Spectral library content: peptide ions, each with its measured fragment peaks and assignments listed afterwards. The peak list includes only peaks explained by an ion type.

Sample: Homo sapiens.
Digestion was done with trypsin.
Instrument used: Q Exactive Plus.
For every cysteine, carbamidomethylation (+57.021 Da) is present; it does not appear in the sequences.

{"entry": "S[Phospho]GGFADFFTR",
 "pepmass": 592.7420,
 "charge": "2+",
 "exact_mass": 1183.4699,
 "mz_array": [120.0806, 175.1188, 184.0713, 225.0264, 259.1389, 276.1651, 282.0472, 331.1382, 334.1380, 423.2352, 570.3022, 685.3293, 756.3677, 903.4316],
 "intensity_array": [332, 87, 999, 76, 43, 75, 173, 92, 83, 90, 487, 427, 585, 732],
 "ann": ["F immonium", "y_1", "b_3-H3PO4", "b_2", "y_2-NH3", "y_2", "b_3", "b_4-H3PO4", "internal-FAD", "y_3", "y_4", "y_5", "y_6", "y_7"]}
ID confidence: 0.99

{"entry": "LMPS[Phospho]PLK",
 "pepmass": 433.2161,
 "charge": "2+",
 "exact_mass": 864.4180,
 "mz_array": [129.1015, 147.1126, 217.1364, 245.1311, 311.1528, 357.2479, 426.2692, 523.3220, 621.3005],
 "intensity_array": [129, 117, 700, 69, 169, 165, 73, 999, 182],
 "ann": ["y_1-H2O", "y_1", "a_2", "b_2", "y_5++", "y_3", "y_4-H3PO4", "y_5-H3PO4", "y_5"]}
ID confidence: 0.95

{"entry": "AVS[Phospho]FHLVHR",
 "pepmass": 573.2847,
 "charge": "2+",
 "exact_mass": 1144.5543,
 "mz_array": [120.0805, 143.1177, 171.1124, 175.1185, 240.1344, 312.1757, 331.1959, 404.7316, 411.2458, 439.2420, 488.7755, 524.2906, 661.3877, 808.4565, 877.4750],
 "intensity_array": [149, 192, 53, 843, 291, 180, 234, 142, 362, 999, 254, 983, 614, 378, 359],
 "ann": ["F immonium", "a_2", "b_2", "y_1", "b_3-H3PO4", "y_2", "y_5++", "y_6++", "y_3", "y_7-H3PO4++", "y_8-H3PO4++", "parent-H3PO4++", "y_5", "y_6", "y_7-H3PO4"]}
ID confidence: 0.99

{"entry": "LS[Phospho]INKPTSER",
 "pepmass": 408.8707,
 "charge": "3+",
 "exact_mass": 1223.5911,
 "mz_array": [158.0920, 175.1187, 183.1126, 243.1441, 295.1496, 359.1995, 391.1949, 492.2408, 571.2800, 589.2927, 717.3884],
 "intensity_array": [13, 148, 201, 74, 34, 24, 62, 112, 87, 999, 117],
 "ann": ["y_1-NH3", "y_1", "b_2-H3PO4", "internal-NK", "y_5++", "y_6++", "y_3", "y_4", "y_5-H2O", "y_5", "y_6"]}
ID confidence: 0.99

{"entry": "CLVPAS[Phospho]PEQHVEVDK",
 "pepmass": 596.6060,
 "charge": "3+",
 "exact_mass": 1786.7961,
 "mz_array": [130.0850, 133.0427, 141.1016, 147.1123, 169.0972, 197.1279, 199.1078, 227.1012, 246.1266, 262.1396, 274.1213, 336.0941, 345.1943, 361.2074, 373.1906, 490.2487, 540.7669, 575.2796, 610.7993, 659.3258, 708.3112, 1080.5392],
 "intensity_array": [74, 65, 45, 127, 68, 19, 24, 21, 999, 119, 614, 101, 25, 81, 242, 114, 92, 542, 130, 355, 130, 146],
 "ann": ["y_1-NH3", "a_1", "internal-PA-CO", "y_1", "internal-PA", "internal-VP", "internal-PE-CO", "internal-PE", "a_2", "y_2", "b_2", "internal-PAS[Phospho]", "a_3", "y_3", "b_3", "y_4", "y_9++", "y_10-H3PO4++", "y_11-H3PO4++", "y_12-H3PO4++", "y_12++", "y_9"]}
ID confidence: 0.99